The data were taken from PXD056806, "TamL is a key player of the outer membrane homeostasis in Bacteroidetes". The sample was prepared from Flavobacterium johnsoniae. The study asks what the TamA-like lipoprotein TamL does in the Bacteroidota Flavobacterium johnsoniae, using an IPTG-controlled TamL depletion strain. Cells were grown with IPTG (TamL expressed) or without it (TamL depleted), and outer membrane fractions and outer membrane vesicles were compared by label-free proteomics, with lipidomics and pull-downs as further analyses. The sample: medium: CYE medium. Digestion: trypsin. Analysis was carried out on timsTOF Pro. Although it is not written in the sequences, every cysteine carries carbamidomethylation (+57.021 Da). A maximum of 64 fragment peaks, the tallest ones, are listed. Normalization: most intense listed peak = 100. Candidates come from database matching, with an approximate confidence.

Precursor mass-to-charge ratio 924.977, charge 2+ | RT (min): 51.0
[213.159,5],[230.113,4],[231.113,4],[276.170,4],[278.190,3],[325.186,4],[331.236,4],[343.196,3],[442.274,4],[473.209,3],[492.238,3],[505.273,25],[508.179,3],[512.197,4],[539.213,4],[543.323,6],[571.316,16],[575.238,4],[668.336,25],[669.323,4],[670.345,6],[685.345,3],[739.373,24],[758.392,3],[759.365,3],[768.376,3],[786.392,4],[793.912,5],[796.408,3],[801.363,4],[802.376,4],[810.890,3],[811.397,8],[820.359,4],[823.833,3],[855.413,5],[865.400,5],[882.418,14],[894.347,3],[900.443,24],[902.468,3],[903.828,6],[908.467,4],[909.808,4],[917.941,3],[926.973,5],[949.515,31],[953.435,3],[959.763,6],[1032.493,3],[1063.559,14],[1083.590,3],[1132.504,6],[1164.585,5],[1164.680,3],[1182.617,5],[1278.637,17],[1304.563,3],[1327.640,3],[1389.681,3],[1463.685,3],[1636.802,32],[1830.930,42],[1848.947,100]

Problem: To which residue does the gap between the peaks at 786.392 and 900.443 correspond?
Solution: Gap: 114.051 | Match: asparagine (N) | Residue mass: 114.043

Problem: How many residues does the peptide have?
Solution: Residue count: 16.

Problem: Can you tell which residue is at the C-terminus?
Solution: Arginine, written R.

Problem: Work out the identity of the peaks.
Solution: 276.170 = y2 | 505.273 = y4 | 668.336 = y5 | 739.373 = y6 | 949.515 = y8 | 1063.559 = y9 | 1164.585 = y10 | 1278.637 = y11 | 768.376 = y13²⁺ | 1636.802 = y14 | 213.159 = b2 | 442.274 = b4 | 571.316 = b5 | 685.345 = b6 | 786.392 = b7 | 900.443 = b8 | 1389.681 = y12-H2O | 759.365 = y13-H2O²⁺ | 882.418 = b8-H2O | 1327.640 = b12-NH3 | 1848.947 = precursor | 230.113 = int TQ | 325.186 = int NPL

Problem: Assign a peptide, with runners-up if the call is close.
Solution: IVTQENTNPLAYTQTR, high

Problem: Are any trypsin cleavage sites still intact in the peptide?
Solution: Count: 0.